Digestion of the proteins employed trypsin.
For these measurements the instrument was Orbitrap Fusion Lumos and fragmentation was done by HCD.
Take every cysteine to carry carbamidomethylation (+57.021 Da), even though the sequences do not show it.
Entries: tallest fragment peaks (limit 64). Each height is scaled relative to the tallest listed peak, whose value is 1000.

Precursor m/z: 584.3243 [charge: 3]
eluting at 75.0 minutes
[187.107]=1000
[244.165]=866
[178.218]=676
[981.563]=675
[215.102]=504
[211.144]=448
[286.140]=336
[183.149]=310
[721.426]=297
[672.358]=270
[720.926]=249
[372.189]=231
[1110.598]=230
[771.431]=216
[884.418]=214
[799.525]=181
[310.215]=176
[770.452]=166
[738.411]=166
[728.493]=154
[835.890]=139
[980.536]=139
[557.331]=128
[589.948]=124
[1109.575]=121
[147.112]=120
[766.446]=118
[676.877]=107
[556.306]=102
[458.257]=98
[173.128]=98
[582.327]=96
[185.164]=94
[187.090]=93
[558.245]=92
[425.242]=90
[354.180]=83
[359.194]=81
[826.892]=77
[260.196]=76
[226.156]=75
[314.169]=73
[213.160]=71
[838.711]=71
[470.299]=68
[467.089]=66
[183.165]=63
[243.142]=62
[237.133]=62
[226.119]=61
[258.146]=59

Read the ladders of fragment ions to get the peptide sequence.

Precursor m/z 584.3243, charge 3+, neutral mass 1749.951 Da.

y-ion series, C-terminus onward, starting at 19.018 (water plus a proton):
y1 147.112: +128.094 = K
y2 244.165: +97.053 = P
y3 359.194: +115.029 = D
y4 458.257: +99.063 = V
y5 557.331: +99.074 = V
y6 672.358: +115.027 = D
y7 771.431: +99.073 = V
y9 981.563: +210.132 = tentatively L/I + P, order unknown
y10 1110.598: +129.035 = E
Gap between the last y ion and the whole peptide (MH+): 640.36 = a gap, left open

We read the b series from the N-terminus, starting from a proton (1.007):
b2 215.102: +214.095 = tentatively D + V, order unknown
b3 286.140: +71.038 = A
b(n) 980.536: +694.396 = a gap, left open

Given the precursor mass, the b ion at 286.140 and the y ion at 1110.598 break bonds that are 355.23 apart: a gap, left open

Partial sequence: [214.095 Da]A[355.23 Da]E[210.132 Da]VDVVDPK.

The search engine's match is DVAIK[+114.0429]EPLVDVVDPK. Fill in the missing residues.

Gap 214.095 -> DV (214.095)
Gap 355.23 -> IK[+114.0429] (355.222)
Gap 210.132 -> PL (210.137)
Calculated mass 1749.951 Da; observed 1749.951 Da.

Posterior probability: 99%
Ions assigned: 187.107: a2, 244.165: y2, 981.563: y9, 215.102: b2, 211.144: int PL, 286.140: b3, 183.149: int PL-CO, 672.358: y6, 372.189: int K[+114.0429]E, 1110.598: y10, 771.431: y7, 310.215: int PLV, 980.536: b8, 557.331: y5, 147.112: y1, 676.877: y11^2, 556.306: int AIK[+114.0429]E, 458.257: y4, 582.327: int IK[+114.0429]EP, 185.164: int LV-CO, 425.242: int PLVD, 354.180: int K[+114.0429]E-H2O, 359.194: y3, 226.156: y2-H2O, 314.169: int VDV, 213.160: int LV, 258.146: a3